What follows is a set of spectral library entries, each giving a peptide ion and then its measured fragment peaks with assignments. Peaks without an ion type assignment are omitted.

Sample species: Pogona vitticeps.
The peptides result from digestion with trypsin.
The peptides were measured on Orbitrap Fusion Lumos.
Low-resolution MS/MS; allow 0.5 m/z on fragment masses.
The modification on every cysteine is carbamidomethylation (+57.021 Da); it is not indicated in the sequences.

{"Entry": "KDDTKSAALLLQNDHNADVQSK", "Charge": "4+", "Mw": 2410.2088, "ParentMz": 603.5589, "mz_array": [912.66, 833.53, 761.64, 741.63, 685.17, 647.42, 628.44, 588.34, 578.82, 522.44], "intensity_array": [12, 18, 32, 44, 100, 11, 19, 38, 16, 17], "label": ["y17^2", "y15^2", "y7 or y21^3", "y13^2", "y12^2 or y19^3", "y6", "y11^2", "b5", "b11^2", "b10^2"]}
Est. probability: 0.99

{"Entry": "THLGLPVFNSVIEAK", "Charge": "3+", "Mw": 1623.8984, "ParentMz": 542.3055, "mz_array": [1006.59, 907.56, 890.51, 865.52, 760.47, 743.43, 718.48, 646.45, 628.52, 619.47, 559.43, 522.45, 494.43, 460.41, 454.38, 442.38, 409.36, 352.31, 347.28, 310.41, 239.31, 218.31], "intensity_array": [7, 59, 29, 17, 59, 19, 75, 41, 10, 16, 21, 100, 20, 35, 9, 7, 14, 9, 12, 43, 9, 13], "label": ["y9", "y8", "y8-NH3", "b8", "y7", "y7-NH3", "b7", "y6", "y12-H2O^2 or y6-H2O", "b6", "y5", "b5", "a5", "y4", "y8^2", "y4-H2O", "b4", "b3", "y3", "b6^2", "b2", "y2"]}
Est. probability: 0.99